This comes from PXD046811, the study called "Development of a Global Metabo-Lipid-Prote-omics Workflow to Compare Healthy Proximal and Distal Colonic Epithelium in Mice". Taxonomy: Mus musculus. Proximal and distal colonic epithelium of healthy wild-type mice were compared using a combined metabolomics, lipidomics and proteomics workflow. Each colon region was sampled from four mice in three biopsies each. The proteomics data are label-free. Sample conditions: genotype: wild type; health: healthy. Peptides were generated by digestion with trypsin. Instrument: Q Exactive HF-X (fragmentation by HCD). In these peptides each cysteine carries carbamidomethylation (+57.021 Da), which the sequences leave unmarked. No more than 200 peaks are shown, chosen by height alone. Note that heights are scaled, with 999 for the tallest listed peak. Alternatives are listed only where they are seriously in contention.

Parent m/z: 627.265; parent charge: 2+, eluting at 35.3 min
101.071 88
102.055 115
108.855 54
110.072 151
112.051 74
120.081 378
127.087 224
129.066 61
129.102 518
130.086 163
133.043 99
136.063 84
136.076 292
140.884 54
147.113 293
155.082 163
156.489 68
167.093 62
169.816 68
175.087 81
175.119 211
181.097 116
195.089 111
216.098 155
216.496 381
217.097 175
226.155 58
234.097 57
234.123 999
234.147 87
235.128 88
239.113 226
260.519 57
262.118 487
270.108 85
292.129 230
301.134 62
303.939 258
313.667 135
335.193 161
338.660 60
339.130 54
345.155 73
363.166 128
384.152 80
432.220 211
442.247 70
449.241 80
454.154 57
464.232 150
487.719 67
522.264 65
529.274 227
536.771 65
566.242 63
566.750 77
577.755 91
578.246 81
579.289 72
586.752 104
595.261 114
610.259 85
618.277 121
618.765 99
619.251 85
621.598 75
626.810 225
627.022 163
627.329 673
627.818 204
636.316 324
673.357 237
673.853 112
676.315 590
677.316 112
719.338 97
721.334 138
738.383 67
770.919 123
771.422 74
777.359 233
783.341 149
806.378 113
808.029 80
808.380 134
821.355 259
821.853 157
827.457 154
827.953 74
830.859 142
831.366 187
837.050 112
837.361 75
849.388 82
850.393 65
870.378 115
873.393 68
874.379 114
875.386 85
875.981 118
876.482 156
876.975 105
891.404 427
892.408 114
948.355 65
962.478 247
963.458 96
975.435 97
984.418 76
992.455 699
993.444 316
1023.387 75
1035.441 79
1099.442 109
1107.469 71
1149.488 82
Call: GPDNSM(ox)GFGAER
Est. probability: 90%
Elemental formula: C50H76N16O20S
Share of listed intensity explained: 14%
Cleavages seen: 8 of 11
From protein: Cold shock domain-containing protein E1 (Csde1, Q91W50)
Protein's organism: Mus musculus
Neutral mass: 1252.515 Da
Residues whose order the peaks leave open: G1-P2, G9-E11
Peak labels: imm E = 102.06, imm F = 120.08, a2 = 127.09, b2 = 155.08, y1 = 175.12, b3 = 270.11, b4 = 384.15, y4 = 432.22, b5-NH3 = 454.15, y5 = 579.29, y6 = 636.32, y7 = 783.34, y8-CH4SO = 806.38, y8 = 870.38, y9 = 984.42, y10 = 1099.44
Likely also present: NFTNTPDESTK (2+), giving y1 = 147.11, b2 = 262.12, y3 = 335.19, b3 = 363.17, y4 = 464.23, y6 = 676.32, y7 = 777.36, y8 = 891.40, y9 = 992.46